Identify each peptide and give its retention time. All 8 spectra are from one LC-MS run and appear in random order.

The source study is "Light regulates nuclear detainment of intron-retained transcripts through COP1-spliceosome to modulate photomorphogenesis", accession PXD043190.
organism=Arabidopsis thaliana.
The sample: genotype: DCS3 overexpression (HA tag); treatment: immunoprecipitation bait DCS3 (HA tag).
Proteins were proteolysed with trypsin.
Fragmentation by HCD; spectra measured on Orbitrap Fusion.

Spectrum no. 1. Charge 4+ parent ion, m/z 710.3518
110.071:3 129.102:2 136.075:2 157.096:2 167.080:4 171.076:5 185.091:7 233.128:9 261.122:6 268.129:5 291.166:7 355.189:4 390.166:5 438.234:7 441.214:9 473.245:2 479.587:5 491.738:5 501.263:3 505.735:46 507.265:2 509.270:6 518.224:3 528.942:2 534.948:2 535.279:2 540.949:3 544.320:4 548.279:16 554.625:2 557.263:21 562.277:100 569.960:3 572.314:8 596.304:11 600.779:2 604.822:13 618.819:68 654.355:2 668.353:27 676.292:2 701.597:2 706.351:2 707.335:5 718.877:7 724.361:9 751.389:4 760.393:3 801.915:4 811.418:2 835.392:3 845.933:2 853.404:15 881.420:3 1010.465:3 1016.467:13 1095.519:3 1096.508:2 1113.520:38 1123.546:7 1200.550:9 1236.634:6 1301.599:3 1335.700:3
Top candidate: RTTNVHGDELIVTTTSPYEQSAFGSK, 99%
Annotation: imm. H at 110.071 | y1-H2O at 129.102 | imm. Y at 136.075 | internal SP-CO at 157.096 | internal SP-H2O at 167.080 | internal SP at 185.091 | internal PY-CO at 233.128 | internal PY at 261.122 | y3 at 291.166 | b6++ at 355.189 | internal PYE at 390.166 | y4 at 438.234 | b8++ at 441.214 | b4 at 473.245 | b13+++ at 479.587 | b9++ at 505.735 | y5 at 509.270 | internal PYEQ at 518.224 | a5 at 544.320 | y10++ at 557.263 | b10++ at 562.277 | b5 at 572.314 | y6 at 596.304 | y11++ at 600.779 | b11++ at 618.819 | b12++ at 668.353 | internal PYEQSA at 676.292 | y7-H2O at 706.351 | y7-NH3 at 707.335 | b13++ at 718.877 | y7 at 724.361 | b14-H2O++ at 760.393 | b15-NH3++ at 811.418 | y8-H2O at 835.392 | y8 at 853.404 | b8 at 881.420 | b9 at 1010.465 | y9 at 1016.467 | y10 at 1113.520 | b10 at 1123.546 | y11 at 1200.550 | b11 at 1236.634 | y12 at 1301.599 | b12 at 1335.700
Elution time: 67.6 minutes

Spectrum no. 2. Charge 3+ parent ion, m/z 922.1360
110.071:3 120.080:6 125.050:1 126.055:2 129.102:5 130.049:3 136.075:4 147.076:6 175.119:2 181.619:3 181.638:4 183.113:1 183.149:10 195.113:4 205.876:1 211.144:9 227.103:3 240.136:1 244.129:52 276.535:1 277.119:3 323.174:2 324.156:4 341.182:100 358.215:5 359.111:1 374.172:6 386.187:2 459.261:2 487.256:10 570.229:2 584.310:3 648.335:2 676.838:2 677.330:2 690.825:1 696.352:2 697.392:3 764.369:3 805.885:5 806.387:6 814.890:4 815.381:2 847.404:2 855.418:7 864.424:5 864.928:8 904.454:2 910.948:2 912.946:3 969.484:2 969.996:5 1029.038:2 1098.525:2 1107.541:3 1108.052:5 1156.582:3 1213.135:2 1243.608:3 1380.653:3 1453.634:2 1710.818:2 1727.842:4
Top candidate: KQYIDEDHTLHFTVPIFEPLPPQ, 99%
Annotation: imm. H at 110.071 | b2-H2O++ at 120.080 | y1-NH3 at 130.049 | imm. Y at 136.075 | y1 at 147.076 | internal PI-CO at 183.149 | internal PP at 195.113 | internal PI at 211.144 | y2-NH3 at 227.103 | b2-NH3 at 240.136 | y2 at 244.129 | internal FE at 277.119 | y3-H2O at 323.174 | y3-NH3 at 324.156 | y3 at 341.182 | internal PIF at 358.215 | internal FEP at 374.172 | internal PIFE at 487.256 | internal PIFEP at 584.310 | b5 at 648.335 | b11++ at 690.825 | internal PIFEPL at 697.392 | b12++ at 764.369 | b13-H2O++ at 805.885 | b13-H2O++ 13C at 806.387 | b13++ at 814.890 | b14-H2O++ at 855.418 | b14++ at 864.424 | b14++ 13C at 864.928 | b15++ at 912.946 | b16++ at 969.484 | b18++ at 1107.541 | b18++ 13C at 1108.052 | b11 at 1380.653 | b14-NH3 at 1710.818 | b14 at 1727.842
Elution time: 105.5 minutes

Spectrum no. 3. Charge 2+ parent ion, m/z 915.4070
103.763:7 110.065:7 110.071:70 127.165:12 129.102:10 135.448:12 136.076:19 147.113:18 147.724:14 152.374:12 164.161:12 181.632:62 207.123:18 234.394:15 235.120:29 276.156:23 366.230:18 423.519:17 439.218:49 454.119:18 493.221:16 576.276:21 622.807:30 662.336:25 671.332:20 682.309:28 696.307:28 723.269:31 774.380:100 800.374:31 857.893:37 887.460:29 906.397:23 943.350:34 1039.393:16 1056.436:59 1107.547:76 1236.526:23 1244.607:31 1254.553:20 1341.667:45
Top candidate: DN(+0.98)GSNPHGYLPTHYEK, 98%
Annotation: imm. H at 110.071 | y1-H2O at 129.102 | imm. Y at 136.076 | y1 at 147.113 | internal PH-CO at 207.123 | internal PH at 235.120 | y2 at 276.156 | y3 at 439.218 | y4 at 576.276 | y10++ at 622.807 | y11++ at 671.332 | b13++ at 696.307 | b7 at 723.269 | y6 at 774.380 | y14++ at 800.374 | y15++ at 857.893 | y7 at 887.460 | precursor-H2O++ at 906.397 | b9 at 943.350 | b10 at 1056.436 | y9 at 1107.547 | b12-H2O at 1236.526 | y10 at 1244.607 | y11 at 1341.667
Elution time: 38.8 minutes

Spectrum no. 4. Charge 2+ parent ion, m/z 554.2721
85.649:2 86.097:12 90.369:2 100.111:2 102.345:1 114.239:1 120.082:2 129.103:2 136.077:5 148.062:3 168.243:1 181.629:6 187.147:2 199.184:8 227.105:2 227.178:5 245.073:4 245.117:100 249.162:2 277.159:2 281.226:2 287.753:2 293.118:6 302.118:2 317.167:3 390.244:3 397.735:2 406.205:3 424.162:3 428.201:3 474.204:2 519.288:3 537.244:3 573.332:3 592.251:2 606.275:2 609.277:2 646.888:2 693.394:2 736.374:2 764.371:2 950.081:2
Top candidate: ILYEMGGVPE, 99%
Annotation: imm. L/I at 86.097 | imm. Y at 136.077 | y1 at 148.062 | a2 at 199.184 | y2-H2O at 227.105 | b2 at 227.178 | y2 at 245.117 | internal LY-CO at 249.162 | internal LY at 277.159 | internal YE at 293.118 | b3 at 390.244 | internal LYE at 406.205 | internal YEM at 424.162 | b4 at 519.288 | internal LYEM at 537.244 | a7 at 736.374 | b7 at 764.371
Elution time: 82.0 minutes

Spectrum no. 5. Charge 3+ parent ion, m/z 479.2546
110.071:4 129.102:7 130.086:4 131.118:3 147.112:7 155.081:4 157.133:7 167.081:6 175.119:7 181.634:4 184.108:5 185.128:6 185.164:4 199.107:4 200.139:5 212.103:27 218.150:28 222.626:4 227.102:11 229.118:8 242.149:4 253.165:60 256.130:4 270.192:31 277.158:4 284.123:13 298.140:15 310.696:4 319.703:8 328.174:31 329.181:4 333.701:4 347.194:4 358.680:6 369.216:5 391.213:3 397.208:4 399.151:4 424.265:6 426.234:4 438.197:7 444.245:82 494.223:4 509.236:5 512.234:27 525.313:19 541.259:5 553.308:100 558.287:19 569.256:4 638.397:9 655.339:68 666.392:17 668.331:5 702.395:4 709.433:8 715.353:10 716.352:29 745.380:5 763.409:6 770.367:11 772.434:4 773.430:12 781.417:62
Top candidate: LRPGEIDPNPEAK, 99%
Annotation: y1-H2O at 129.102 | y1-NH3 at 130.086 | y1 at 147.112 | internal PG at 155.081 | b3-H2O++ at 175.119 | internal PN-CO at 184.108 | internal PE-CO at 199.107 | y2-H2O at 200.139 | internal PN at 212.103 | y2 at 218.150 | y4++ at 222.626 | internal PE at 227.102 | internal ID at 229.118 | b2-NH3 at 253.165 | b2 at 270.192 | b5++ at 277.158 | internal PGE at 284.123 | internal PEA at 298.140 | y6++ at 328.174 | y3-H2O at 329.181 | b6++ at 333.701 | y3 at 347.194 | b7++ at 391.213 | internal PGEI at 397.208 | b4 at 424.265 | y4-H2O at 426.234 | internal PNPE at 438.197 | y4 at 444.245 | internal PNPEA at 509.236 | internal PGEID at 512.234 | a5 at 525.313 | y5-NH3 at 541.259 | b5 at 553.308 | y5 at 558.287 | a6 at 638.397 | y6 at 655.339 | b6 at 666.392 | b7-H2O at 763.409 | y7 at 770.367 | b7 at 781.417
Elution time: 34.8 minutes

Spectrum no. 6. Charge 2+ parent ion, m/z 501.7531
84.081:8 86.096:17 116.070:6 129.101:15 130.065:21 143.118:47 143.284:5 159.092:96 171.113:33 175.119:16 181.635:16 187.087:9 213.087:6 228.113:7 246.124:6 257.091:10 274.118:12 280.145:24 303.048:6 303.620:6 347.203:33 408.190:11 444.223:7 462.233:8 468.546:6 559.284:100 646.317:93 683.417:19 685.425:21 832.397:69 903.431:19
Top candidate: VAWSPDTAR, 99%
Annotation: a2 at 143.118 | imm. W at 159.092 | b2 at 171.113 | y1 at 175.119 | internal PD at 213.087 | internal WS-CO at 246.124 | internal WS at 274.118 | y5++ at 280.145 | y3 at 347.203 | y7-NH3++ at 408.190 | b4 at 444.223 | y4 at 462.233 | y5 at 559.284 | y6 at 646.317 | y7 at 832.397 | y8 at 903.431
Elution time: 36.3 minutes

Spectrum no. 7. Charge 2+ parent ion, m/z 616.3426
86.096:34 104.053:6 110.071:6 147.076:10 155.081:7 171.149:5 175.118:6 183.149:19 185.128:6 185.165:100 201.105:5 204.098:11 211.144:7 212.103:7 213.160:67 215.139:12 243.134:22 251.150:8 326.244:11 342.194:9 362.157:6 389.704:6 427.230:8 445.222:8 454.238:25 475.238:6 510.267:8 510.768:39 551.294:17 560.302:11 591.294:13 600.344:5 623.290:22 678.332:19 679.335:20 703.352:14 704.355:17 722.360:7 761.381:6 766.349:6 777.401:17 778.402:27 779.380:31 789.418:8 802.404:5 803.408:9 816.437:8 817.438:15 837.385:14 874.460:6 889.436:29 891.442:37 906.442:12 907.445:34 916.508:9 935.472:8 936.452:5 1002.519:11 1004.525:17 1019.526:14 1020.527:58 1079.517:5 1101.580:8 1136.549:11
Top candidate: LVLEVSHHLGQ, 99%
Annotation: imm. L/I at 86.096 | imm. H at 110.071 | y1 at 147.076 | a2 at 185.165 | y2 at 204.098 | b2 at 213.160 | b3 at 326.244 | internal SHH at 362.157 | y4 at 454.238 | internal SHHL at 475.238 | y9++ at 510.267 | y5 at 591.294 | y6 at 678.332 | y7 at 777.401 | y8 at 906.442 | y9 at 1019.526
Elution time: 51.8 minutes

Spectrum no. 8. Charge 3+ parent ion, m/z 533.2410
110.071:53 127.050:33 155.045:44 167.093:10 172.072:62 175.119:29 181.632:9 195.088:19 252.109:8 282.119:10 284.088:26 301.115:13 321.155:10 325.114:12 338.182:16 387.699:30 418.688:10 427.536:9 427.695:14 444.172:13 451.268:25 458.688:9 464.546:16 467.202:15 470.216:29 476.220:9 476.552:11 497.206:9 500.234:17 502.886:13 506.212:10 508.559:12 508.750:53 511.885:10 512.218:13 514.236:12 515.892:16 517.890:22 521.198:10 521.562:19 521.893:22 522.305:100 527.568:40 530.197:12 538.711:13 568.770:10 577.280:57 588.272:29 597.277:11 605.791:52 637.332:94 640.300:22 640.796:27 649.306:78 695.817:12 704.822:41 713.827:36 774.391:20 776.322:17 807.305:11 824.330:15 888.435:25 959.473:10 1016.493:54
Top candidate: GNESGHGANHDALYR, 99%
Annotation: imm. H at 110.071 | b2-NH3 at 155.045 | internal GH-CO at 167.093 | b2 at 172.072 | y1 at 175.119 | internal GH at 195.088 | internal NH at 252.109 | internal SGH at 282.119 | b3-NH3 at 284.088 | b3 at 301.115 | y2-NH3 at 321.155 | y2 at 338.182 | y6++ at 387.699 | y3 at 451.268 | y13+++ at 476.220 | y13+++ 13C at 476.552 | y9-NH3++ at 500.234 | y9++ at 508.750 | y14+++ at 514.236 | y4 at 522.305 | precursor-NH3+++ at 527.568 | b11-NH3++ at 530.197 | b11++ at 538.711 | y10-NH3++ at 568.770 | y10++ at 577.280 | y11-NH3++ at 597.277 | y11++ at 605.791 | y5 at 637.332 | y12-H2O++ at 640.300 | y12-NH3++ at 640.796 | y12++ at 649.306 | y13-H2O++ at 704.822 | y13++ at 713.827 | y6 at 774.391 | b9-NH3 at 807.305 | b9 at 824.330 | y7 at 888.435 | y8 at 959.473 | y9 at 1016.493
Elution time: 15.4 minutes